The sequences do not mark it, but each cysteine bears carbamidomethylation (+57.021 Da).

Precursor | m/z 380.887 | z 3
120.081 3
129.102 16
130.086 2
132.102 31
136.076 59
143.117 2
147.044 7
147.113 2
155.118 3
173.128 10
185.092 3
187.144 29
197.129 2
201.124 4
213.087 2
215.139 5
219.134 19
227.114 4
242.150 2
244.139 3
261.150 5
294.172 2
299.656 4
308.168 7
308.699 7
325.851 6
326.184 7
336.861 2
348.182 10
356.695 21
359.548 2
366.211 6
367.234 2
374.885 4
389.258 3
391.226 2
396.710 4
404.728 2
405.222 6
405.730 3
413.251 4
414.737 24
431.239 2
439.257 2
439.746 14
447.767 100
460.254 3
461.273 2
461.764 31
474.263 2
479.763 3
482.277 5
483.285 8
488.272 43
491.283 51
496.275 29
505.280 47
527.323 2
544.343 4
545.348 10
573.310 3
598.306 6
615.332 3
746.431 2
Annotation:
132.10 y1
201.12 y2-H2O
219.13 y2
227.11 b2-NH3
244.14 b2
299.66 b5-NH3²⁺
308.17 b5²⁺
348.18 b6-NH3²⁺
356.70 b6²⁺
374.89 parent-H2O³⁺
396.71 b7-NH3²⁺
405.22 b7²⁺
461.76 b8²⁺
496.28 b9-H2O²⁺
505.28 b9²⁺
598.31 b5-NH3
615.33 b5
Peptide: SRTNRPPLSL
Probability correct: 0.99
Monoisotopic mass: 1139.6411 Da | Bond coverage: 6 of 9 | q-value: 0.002 | Protein: Large ribosomal subunit protein eL18 (RPL18, Q07020) | Position in protein: 54-63 | Measured neutral mass: 1139.639 Da

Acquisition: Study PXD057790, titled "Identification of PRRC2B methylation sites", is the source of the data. organism=Homo sapiens. Enzyme: chymotrypsin. The fragmentation method was HCD, and the measurements were made on Q Exactive.